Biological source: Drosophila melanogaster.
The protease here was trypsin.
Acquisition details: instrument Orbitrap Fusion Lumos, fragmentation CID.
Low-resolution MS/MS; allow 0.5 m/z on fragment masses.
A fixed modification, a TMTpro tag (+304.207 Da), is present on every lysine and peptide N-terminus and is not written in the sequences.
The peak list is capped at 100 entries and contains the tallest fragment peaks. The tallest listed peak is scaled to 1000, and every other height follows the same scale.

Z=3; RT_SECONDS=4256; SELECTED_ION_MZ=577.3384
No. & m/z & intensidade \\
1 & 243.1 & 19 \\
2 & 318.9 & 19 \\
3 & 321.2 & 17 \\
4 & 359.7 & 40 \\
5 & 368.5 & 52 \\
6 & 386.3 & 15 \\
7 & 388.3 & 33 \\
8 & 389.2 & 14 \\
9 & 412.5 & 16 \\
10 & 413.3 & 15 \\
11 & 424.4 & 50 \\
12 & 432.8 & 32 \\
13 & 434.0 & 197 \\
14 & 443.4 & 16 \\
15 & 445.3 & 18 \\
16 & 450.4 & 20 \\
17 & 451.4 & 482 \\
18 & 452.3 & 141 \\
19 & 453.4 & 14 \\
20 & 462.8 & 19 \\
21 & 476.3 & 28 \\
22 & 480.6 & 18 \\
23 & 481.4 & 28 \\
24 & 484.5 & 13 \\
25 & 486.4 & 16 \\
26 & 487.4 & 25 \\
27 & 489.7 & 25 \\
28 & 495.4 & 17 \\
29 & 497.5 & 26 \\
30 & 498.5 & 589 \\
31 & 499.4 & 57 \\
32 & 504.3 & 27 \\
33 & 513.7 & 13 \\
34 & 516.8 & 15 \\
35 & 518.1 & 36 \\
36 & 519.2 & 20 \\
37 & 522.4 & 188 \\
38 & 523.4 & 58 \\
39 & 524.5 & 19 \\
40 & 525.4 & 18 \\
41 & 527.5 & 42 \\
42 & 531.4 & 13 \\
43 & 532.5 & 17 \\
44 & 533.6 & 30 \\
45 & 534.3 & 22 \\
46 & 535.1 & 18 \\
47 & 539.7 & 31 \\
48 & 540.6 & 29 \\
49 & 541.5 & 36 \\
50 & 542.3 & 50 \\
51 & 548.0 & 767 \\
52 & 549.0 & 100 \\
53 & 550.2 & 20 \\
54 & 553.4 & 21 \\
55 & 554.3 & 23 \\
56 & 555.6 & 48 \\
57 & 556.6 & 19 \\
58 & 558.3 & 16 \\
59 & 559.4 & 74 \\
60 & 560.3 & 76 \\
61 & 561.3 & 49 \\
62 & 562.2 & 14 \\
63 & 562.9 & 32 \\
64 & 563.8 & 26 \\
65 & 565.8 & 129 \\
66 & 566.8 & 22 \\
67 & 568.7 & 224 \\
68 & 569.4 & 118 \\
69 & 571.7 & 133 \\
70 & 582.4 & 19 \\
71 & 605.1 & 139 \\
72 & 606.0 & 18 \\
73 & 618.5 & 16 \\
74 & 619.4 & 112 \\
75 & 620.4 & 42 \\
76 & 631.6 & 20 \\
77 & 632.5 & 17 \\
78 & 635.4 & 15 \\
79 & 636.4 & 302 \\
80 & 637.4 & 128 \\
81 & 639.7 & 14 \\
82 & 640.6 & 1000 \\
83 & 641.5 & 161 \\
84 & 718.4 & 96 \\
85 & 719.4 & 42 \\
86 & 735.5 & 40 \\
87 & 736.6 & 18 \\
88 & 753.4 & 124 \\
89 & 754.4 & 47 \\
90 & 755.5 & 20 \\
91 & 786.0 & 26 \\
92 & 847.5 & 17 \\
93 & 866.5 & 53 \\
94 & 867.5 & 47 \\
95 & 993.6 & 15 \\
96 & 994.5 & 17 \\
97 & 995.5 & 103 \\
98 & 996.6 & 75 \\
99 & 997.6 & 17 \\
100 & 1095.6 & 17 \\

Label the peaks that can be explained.
432.8 y5++; 434.0 b5++; 451.4 y1; 452.3 y1 isotope; 498.5 b6++; 504.3 y2-H2O; 522.4 y2; 523.4 y2 isotope; 548.0 b7++; 571.7 prec-H2O+++; 605.1 b8++; 619.4 y3-NH3; 620.4 y3-NH3 isotope; 636.4 y3; 637.4 y3 isotope; 640.6 b9++; 718.4 y4-NH3; 719.4 y4-NH3 isotope; 735.5 y4; 736.6 y4 isotope; 753.4 b4; 754.4 b4 isotope; 866.5 b5; 995.5 b6; 996.6 b6 isotope

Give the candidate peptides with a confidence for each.
GDYILEVNAK
Reliability: 99%

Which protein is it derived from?
Vitellogenin-3 (Yp3, P06607), residues 388 to 397 (shared; other genes: 1).

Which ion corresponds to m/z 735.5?
At m/z 735.5 the ion is y4, which denotes the last 4 residues (VNAK), charge 1+.